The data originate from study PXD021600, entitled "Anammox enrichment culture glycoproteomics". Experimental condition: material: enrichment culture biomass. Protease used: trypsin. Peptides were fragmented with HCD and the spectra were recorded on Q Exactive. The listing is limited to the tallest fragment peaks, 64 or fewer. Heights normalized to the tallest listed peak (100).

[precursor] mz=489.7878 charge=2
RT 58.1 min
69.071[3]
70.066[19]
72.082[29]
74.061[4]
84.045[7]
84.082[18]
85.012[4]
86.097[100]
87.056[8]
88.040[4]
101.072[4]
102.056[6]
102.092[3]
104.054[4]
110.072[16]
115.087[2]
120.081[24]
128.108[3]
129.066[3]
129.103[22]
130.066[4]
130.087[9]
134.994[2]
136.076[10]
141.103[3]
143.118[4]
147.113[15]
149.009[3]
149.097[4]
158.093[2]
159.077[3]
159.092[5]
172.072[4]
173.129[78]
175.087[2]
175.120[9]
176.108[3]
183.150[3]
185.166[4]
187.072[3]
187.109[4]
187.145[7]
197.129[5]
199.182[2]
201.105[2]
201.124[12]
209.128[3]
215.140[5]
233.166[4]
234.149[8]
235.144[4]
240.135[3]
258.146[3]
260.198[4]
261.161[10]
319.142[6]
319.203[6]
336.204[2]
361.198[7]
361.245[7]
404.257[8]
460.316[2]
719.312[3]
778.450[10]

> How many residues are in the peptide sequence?
9 residues in total.

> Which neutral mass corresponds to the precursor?
With 1.00728 as the proton mass, (m/z − 1.00728) × 2 = 977.561 Da.

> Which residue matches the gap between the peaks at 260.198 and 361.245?
Measured gap 101.047 versus residue mass 101.048: a match to threonine (T).

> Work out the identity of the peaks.
m/z 147.11: y(1)
m/z 260.20: y(2)
m/z 361.25: y(3)
m/z 460.32: y(4)
m/z 778.45: y(7)
m/z 201.12: b(2)
m/z 258.15: b(3)
m/z 129.10: y(1)-H2O
m/z 130.09: y(1)-NH3
m/z 240.14: b(3)-H2O
m/z 173.13: a(2)
m/z 172.07: int(GN)
m/z 187.15: int(TL-CO)
m/z 197.13: int(TL-H2O)
m/z 215.14: int(TL)
m/z 319.14: int(GNF)
m/z 72.08: imm V
m/z 74.06: imm T
m/z 84.08: imm K-NH3
m/z 86.10: imm L/I
m/z 87.06: imm N
m/z 120.08: imm F

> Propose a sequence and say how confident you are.
SLGNFVTLK [0.99]

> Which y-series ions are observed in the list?
y1, y2, y3, y4 and y7.

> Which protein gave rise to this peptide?
Cysteine--tRNA ligase (cysS, Q1PXJ6, Kuenenia stuttgartiensis), residues 281 to 289.

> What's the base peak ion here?
m/z 86.097 corresponds to imm L/I, i.e. the immonium ion of leucine or isoleucine.

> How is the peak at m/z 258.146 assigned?
That's b(3) at m/z 258.146, in other words the first 3 residues (SLG), charge 1+.